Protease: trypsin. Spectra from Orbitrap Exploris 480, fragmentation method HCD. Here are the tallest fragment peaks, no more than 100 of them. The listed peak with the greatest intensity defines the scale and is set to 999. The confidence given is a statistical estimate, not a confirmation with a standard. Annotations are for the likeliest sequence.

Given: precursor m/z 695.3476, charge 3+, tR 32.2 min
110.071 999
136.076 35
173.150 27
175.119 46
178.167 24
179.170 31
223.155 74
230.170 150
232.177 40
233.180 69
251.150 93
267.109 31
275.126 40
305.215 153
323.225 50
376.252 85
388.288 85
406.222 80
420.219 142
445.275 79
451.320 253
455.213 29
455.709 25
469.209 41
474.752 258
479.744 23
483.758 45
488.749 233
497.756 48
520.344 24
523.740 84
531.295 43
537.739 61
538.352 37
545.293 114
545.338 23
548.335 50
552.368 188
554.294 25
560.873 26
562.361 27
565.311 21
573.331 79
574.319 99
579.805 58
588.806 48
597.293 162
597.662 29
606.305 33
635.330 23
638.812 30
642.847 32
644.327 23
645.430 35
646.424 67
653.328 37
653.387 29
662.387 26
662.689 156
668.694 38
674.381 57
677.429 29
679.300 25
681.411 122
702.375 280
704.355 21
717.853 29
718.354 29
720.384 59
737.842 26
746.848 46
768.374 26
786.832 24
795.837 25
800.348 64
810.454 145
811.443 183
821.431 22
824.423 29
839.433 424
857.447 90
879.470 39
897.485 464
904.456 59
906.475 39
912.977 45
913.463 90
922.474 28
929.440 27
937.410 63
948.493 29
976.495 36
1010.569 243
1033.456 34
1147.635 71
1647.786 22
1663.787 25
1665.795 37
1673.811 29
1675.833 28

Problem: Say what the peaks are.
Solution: 451.320: y1 +K[TMTpro], 552.368: y2 +T, 681.411: y3 +E, 810.454: y4 +E, 897.485: y5 +S, 1010.569: y6 +L, 1147.635: y7 +H, 574.319: y7++, 642.847: y8++ +H, 376.252: b1 +[TMTpro]-A, 800.348: b4 +S[Phospho]QE, 937.410: b5 +H, 469.209: b5++, 537.739: b6++ +H, 879.470: y5-H2O, 565.311: y7-H2O++, 445.275: b2-H3PO4, 573.331: b3-H3PO4, 702.375: b4-H3PO4, 839.433: b5-H3PO4, 420.219: b5-H3PO4++, 976.495: b6-H3PO4, 488.749: b6-H3PO4++, 545.293: b7-H3PO4++, 588.806: b8-H3PO4++, 653.328: b9-H3PO4++, 717.853: b10-H3PO4++, 768.374: b11-H3PO4++, 662.689: precursor-H3PO4+++, 223.155: HL-CO internal, 251.150: HL internal, 267.109: EH internal, 275.126: HH internal, 110.071: immonium H, 305.215: tag ion, 718.354: b10-H3PO4++ isotope

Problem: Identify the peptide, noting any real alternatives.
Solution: [TMTpro]-AS[Phospho]QEHHLSEETK[TMTpro] (prob. 99%)

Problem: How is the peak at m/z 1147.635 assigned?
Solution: For m/z 1147.635, the assignment is y7: the last 7 residues (HLSEETK), charge 1+.

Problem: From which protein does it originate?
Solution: Breast cancer type 1 susceptibility protein (BRCA1, P38398), residues 1279 to 1290.

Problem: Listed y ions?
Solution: y1, y2, y3, y4, y5, y6, y7 and y8.